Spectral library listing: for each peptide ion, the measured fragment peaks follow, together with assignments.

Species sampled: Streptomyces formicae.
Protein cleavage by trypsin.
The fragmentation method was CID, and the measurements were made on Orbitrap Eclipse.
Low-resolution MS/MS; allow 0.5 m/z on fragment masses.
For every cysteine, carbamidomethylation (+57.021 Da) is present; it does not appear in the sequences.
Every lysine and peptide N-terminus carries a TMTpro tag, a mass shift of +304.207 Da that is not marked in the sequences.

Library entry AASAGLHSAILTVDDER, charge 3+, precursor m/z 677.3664
304.2	49	y2
419.2	10	y3
456.8	45	b7²⁺
457.3	15	?
491.3	11	b8-H2O²⁺
500.3	42	b8²⁺
500.8	17	?
526.9	78	b9-H2O²⁺
535.8	56	b9²⁺
536.3	17	?
592.3	100	b10²⁺
592.9	25	?
628.4	43	y11²⁺
633.3	17	y5
637.1	14	?
648.9	52	b11²⁺
649.5	19	?
662.3	12	b5
665.5	19	?
690.4	20	b12-H2O²⁺
734.4	53	y6
735.3	11	y6 M+1
775.5	66	b6
776.5	10	b6 M+1
806.5	13	b14²⁺
847.4	64	y7
848.5	17	y7 M+1
855.0	37	b15-H2O²⁺
855.5	22	?
864.0	72	b15²⁺
864.5	49	?
929.1	15	?
937.9	16	?
938.5	13	?
960.5	39	y8
961.4	13	y8 M+1
1031.5	32	y9
1032.5	12	y9 M+1
1118.6	43	y10
1119.6	17	y10 M+1
Confidence: 99%

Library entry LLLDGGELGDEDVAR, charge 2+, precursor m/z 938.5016
345.3	12	y3
390.2	5	a1
418.3	16	b1
460.3	4	y4
531.4	17	b2
589.3	26	y5
644.5	12	b3
669.4	5	?
759.5	81	b4
760.5	8	b4 M+1
761.4	8	y7
832.4	4	?
874.5	15	y8
898.2	5	?
902.9	4	?
916.4	5	?
920.4	7	?
929.5	5	p-H2O²⁺
1002.7	17	b7
1115.7	8	b8
1117.5	100	y11
1117.9	5	?
1118.5	16	?
1172.7	4	b9
1232.5	22	y12
1233.6	4	y12 M+1
1287.7	34	b10
1345.6	27	y13
1416.8	8	b11
1458.7	32	y14
1459.6	5	y14 M+1
1531.8	24	b12
1646.8	6	?
1701.8	6	b14
1714.9	5	?
1715.8	11	?
1718.8	25	?
1719.8	12	?
1720.9	11	?
1721.9	23	?
Confidence: 99%